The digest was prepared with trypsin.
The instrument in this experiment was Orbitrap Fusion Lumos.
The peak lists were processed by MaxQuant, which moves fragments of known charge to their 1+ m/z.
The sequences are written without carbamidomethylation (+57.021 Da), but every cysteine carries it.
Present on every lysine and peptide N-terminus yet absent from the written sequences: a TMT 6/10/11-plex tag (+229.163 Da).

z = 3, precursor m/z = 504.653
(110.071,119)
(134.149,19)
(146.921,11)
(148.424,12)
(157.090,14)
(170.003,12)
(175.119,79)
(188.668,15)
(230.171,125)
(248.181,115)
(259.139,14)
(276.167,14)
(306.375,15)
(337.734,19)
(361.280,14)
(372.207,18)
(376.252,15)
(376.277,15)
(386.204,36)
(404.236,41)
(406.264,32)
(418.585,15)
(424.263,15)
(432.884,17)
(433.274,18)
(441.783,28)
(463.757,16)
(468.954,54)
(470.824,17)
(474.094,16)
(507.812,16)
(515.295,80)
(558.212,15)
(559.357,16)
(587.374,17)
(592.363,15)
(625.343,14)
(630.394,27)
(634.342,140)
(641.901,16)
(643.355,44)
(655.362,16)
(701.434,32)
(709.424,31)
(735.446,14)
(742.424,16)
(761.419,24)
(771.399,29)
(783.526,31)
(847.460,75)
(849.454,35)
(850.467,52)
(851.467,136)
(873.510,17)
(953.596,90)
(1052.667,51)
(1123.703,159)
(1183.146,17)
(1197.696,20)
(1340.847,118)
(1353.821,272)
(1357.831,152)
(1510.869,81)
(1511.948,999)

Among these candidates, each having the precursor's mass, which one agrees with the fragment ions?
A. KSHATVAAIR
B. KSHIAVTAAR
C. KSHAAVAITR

Answer: C
Matches among the b and y ions: 6 for A, 4 for B and 11 for C.

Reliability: almost certain
Explained peaks:
* 1511.948 = prec
* 1123.703 = b7
* 230.171 = cleaved tag
* 110.071 = imm(H)
* 953.596 = b5
* 175.119 = y1
* 1052.667 = b6
* 406.264 = b3(2+)
* 701.434 = y7
* 783.526 = a3
* 441.783 = b4(2+)
* 630.394 = y6
* 337.734 = b2(2+)
* 433.274 = b4-NH3(2+)
* 559.357 = y5
* 259.139 = y2-NH3
* 276.167 = y2